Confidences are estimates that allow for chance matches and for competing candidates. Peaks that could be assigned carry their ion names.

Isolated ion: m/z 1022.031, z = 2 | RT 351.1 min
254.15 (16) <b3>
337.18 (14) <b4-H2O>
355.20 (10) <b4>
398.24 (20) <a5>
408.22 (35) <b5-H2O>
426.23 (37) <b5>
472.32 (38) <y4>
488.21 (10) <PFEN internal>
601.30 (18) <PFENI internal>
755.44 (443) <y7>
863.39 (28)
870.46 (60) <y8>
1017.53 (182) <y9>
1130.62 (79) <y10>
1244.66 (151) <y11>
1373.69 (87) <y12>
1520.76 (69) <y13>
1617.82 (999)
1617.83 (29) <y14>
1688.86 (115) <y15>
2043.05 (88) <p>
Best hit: PGVTAPFENIFDPADLLAR - 0.99
Modifications: none
Molecular formula: C94H143N23O28
Calculated monoisotopic mass: 2042.0473 Da
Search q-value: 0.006
Source protein: Chlorophyll a-b binding protein, chloroplastic (LOC112292747, A9SNV6)
Residues: 60-78
Organism: Physcomitrium patens
Observed mass: 2042.047 Da
Cleavage: one end was not made by the enzyme
Residues the ladder does not order: P1-V3, P13-D15, L16-R19

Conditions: The sample analysed here came from Physcomitrium patens. Digestion of the proteins employed trypsin. Acquisition instrument: LTQ Orbitrap Velos.